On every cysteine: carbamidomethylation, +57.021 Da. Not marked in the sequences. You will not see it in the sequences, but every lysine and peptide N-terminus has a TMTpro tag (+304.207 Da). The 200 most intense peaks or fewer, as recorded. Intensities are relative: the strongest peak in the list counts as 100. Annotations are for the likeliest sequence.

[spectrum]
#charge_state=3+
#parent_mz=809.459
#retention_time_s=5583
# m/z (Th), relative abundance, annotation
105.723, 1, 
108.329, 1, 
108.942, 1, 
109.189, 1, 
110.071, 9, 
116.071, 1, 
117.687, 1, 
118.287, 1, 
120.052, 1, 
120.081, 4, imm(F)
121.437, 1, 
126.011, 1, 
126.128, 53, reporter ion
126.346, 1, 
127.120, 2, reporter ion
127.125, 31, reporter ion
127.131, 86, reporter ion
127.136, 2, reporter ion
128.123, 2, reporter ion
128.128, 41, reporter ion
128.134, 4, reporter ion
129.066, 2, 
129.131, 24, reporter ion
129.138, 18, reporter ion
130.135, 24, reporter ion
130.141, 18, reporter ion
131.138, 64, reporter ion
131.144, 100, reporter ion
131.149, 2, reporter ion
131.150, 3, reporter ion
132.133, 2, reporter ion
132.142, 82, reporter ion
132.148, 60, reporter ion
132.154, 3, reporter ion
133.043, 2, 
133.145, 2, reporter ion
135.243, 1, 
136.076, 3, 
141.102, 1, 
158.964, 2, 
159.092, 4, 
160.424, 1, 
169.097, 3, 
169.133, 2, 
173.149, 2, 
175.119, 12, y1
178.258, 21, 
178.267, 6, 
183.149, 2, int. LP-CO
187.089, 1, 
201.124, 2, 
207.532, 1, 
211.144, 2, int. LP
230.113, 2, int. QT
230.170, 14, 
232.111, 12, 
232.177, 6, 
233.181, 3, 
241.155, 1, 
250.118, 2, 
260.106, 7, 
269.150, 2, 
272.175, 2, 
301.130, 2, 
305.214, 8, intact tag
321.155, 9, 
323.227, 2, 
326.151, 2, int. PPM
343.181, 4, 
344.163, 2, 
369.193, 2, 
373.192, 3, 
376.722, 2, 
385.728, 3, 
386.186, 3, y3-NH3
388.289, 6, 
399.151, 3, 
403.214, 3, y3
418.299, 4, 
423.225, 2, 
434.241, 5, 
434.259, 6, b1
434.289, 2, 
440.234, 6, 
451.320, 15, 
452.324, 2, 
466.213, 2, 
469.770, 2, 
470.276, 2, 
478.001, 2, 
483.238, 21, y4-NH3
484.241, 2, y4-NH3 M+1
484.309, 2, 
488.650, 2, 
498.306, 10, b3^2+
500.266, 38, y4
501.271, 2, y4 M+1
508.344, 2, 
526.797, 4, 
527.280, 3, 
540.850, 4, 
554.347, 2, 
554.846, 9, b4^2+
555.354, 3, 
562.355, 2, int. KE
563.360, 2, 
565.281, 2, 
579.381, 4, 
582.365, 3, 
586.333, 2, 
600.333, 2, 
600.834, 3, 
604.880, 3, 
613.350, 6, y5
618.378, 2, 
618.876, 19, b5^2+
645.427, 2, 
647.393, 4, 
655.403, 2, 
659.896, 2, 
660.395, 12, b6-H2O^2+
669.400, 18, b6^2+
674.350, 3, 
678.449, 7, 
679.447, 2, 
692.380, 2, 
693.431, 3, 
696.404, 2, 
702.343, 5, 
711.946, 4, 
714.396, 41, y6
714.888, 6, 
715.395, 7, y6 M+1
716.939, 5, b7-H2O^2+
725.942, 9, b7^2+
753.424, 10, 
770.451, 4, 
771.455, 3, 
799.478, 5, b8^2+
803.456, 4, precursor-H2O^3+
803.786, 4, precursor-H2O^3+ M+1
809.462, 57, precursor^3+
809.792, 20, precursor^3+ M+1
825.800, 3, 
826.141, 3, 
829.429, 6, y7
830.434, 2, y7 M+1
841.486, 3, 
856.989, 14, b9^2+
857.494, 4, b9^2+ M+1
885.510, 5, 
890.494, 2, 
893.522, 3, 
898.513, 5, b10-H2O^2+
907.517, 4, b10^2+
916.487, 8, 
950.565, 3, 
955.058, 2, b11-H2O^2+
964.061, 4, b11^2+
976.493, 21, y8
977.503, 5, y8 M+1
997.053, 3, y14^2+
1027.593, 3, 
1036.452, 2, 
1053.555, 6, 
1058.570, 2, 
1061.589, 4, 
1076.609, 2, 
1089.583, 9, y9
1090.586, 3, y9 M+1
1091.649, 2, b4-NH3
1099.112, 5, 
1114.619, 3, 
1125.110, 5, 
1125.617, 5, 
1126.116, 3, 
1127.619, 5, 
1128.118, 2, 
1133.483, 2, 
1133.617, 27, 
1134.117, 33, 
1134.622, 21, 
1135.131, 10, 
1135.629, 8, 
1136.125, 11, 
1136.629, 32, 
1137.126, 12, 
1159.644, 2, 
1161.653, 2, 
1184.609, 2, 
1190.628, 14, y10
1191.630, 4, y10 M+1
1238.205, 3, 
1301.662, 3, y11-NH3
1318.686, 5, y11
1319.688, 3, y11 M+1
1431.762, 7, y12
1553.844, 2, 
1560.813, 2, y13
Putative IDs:
* EKELQTIFDTLPPMR (prob. 99%)
Chemical formula: C97[13C]14H182N22[15N]4O31S; Bond coverage: 13 of 14; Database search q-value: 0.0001; Neutral mass: 2425.355 Da

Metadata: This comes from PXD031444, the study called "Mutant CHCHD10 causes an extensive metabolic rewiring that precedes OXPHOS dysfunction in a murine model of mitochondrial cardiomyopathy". The sample comes from Mus musculus. Sample details: material: heart. Protein digestion was performed with trypsin. Tandem mass spectra were obtained on Orbitrap Fusion Lumos by means of HCD fragmentation.